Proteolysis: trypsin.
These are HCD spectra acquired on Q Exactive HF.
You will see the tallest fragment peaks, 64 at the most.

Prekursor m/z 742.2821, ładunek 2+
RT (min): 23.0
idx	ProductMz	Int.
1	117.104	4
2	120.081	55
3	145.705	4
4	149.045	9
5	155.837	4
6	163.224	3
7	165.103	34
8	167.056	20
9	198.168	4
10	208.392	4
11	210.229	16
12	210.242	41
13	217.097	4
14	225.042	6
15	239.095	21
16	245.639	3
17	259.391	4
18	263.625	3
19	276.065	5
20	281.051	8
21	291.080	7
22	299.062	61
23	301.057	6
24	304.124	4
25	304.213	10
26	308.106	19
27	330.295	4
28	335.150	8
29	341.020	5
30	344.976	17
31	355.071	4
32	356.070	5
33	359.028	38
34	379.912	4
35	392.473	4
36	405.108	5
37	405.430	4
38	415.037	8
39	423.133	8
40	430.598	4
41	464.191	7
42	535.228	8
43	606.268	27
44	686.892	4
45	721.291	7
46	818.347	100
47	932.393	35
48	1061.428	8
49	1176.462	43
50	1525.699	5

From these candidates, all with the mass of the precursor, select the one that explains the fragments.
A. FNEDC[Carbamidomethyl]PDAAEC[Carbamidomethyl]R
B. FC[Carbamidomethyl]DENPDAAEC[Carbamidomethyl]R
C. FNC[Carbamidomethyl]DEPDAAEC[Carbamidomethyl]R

B.

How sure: confident
Fragment ions: 120.081 Imm-F; 276.065 internal-C[Carbamidomethyl]D; 308.106 b2+; 335.150 y2+; 405.108 internal-C[Carbamidomethyl]DE; 423.133 b3+; 464.191 y3+; 535.228 y4+; 606.268 y5+; 721.291 y6+; 818.347 y7+; 932.393 y8+; 1061.428 y9+; 1176.462 y10+